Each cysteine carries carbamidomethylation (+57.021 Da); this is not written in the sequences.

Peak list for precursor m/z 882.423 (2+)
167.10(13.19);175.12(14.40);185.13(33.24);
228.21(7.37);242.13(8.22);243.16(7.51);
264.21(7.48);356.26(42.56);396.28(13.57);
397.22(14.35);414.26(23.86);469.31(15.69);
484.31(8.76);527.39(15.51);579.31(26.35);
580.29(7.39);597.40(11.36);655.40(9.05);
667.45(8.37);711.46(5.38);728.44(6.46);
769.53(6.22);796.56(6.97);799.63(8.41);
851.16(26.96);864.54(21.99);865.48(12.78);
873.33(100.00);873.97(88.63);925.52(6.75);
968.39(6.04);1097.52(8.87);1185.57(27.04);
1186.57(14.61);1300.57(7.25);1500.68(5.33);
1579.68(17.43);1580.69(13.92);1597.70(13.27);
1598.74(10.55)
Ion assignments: 185.13 = y1 | 667.45 = y5 | 796.56 = y6 | 925.52 = y7 | 1185.57 = y9 | 1300.57 = y10 | 1500.68 = y12 | 1597.70 = y13 | 799.63 = y13^2+ | 264.21 = b2 | 579.31 = b5 | 968.39 = b8 | 1097.52 = b9 | 1579.68 = b13 | 167.10 = y1-H2O | 873.33 = p-H2O^2+ | 580.29 = b5 M+1 | 1186.57 = y9 M+1 | 1598.74 = y13 M+1
Ranking: {"R[Label:13C(6)15N(4)]PAEDMEEEQAFK[Label:13C(6)15N(2)]R[Label:13C(6)15N(4)]": "99%"}
Formula: C54[13C]18H114N12[15N]10O26S
Calculated mass: 1762.8303 Da
Share of listed intensity explained: 47%
Backbone bonds with an ion: 8 of 13
Protein match: Heterogeneous nuclear ribonucleoprotein K (HNRNPK, P61978)
Residues: 22-35
Species: Homo sapiens
Residues the ladder does not order: A3-E4, M6-E7, Q10-K13

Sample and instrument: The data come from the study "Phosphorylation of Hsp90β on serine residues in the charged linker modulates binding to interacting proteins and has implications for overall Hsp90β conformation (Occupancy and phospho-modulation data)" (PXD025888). Taxonomy: Homo sapiens. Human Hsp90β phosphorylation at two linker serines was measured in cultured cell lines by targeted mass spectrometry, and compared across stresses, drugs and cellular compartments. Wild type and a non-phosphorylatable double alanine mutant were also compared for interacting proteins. Spectra were acquired on Orbitrap Fusion. Fragment masses are of low resolution, good to about 0.5 m/z.